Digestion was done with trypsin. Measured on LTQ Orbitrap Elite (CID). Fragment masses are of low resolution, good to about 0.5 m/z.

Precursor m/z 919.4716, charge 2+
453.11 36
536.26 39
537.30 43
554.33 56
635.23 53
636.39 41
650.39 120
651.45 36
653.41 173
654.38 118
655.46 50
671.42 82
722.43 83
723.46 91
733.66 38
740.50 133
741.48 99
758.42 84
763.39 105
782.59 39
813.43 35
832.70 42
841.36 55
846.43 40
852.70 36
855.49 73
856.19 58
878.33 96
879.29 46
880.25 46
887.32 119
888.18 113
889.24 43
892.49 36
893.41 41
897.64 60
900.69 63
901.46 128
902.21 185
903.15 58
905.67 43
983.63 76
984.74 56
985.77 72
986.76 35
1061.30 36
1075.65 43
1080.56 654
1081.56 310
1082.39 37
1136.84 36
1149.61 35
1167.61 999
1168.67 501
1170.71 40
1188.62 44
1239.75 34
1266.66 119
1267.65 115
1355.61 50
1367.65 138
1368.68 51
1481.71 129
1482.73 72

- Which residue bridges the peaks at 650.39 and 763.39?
  Gap: 113.00 | Match: leucine or isoleucine (L/I) | Residue mass: 113.08

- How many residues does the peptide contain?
  The peptide is 18 residues long.

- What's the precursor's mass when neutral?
  The m/z less the proton mass (1.00728), all multiplied by 2, is 1836.929 Da.

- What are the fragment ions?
  650.39 y6
763.39 y7
983.63 y9
1080.56 y10
1167.61 y11
1266.66 y12
1367.65 y13
1481.71 y14
671.42 b7
758.42 b8
855.49 b9
1075.65 b11
1188.62 b12
1149.61 y11-H2O
554.33 b6-H2O
653.41 b7-H2O
740.50 b8-H2O
1170.71 b12-H2O
651.45 y6 iso1
984.74 y9 iso1
1081.56 y10 iso1
1168.67 y11 iso1
1267.65 y12 iso1
1368.68 y13 iso1
1482.73 y14 iso1

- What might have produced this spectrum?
  GVTVNTVSPGYIGTDMVK, very strong

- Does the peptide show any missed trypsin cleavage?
  Missed cleavages: none.

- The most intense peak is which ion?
  The ion y11 gives the peak at m/z 1167.61; it corresponds to the last 11 residues (SPGYIGTDMVK), charge 1+.

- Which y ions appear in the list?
  y6, y7, y9, y10, y11, y12, y13 and y14.

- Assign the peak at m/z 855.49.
  Peak m/z 855.49 -> b9: the first 9 residues (GVTVNTVSP), charge 1+.